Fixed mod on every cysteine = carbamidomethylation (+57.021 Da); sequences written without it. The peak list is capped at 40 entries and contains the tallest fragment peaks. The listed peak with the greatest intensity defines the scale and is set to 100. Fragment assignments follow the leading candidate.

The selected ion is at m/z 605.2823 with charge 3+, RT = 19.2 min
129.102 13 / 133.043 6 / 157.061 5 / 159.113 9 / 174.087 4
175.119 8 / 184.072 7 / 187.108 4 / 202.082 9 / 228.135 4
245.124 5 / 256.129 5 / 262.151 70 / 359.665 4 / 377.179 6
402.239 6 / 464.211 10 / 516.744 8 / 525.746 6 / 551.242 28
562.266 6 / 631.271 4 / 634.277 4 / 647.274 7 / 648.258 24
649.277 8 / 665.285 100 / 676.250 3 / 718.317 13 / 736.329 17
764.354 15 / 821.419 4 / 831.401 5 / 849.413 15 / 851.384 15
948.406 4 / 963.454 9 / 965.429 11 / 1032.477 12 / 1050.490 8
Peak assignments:
175.12,y1 +R
262.15,y2 +S
377.18,y3 +D
464.21,y4 +S
551.24,y5 +S
665.29,y6 +N
764.35,y7 +V
851.38,y8 +S
965.43,y9 +N
402.24,b4
562.27,b5 +C
736.33,b7 +SS
849.41,b8 +L
963.45,b9 +N
1050.49,b10 +S
525.75,b10++
245.12,y2-NH3
647.27,y6-H2O
648.26,y6-NH3
948.41,y9-NH3
718.32,b7-H2O
359.67,b7-H2O++
831.40,b8-H2O
1032.48,b10-H2O
516.74,b10-H2O++
821.42,a8
159.11,SV-CO internal
174.09,NS-CO internal
184.07,NS-H2O internal
187.11,SV internal
202.08,NS internal
228.14,LN internal
133.04,C(cam) immonium
Rank 1: KSSVCSSLNSVNSSDSR (confidence 0.99)
Modifications: only the fixed ones; Chemical formula: C69H120N24O31S; Matched intensity: 92%; Order not shown by the fragments: K1-V4

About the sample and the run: Conditions of this sample: run type: standard. Fragmentation method: HCD. Material: synthetic peptides.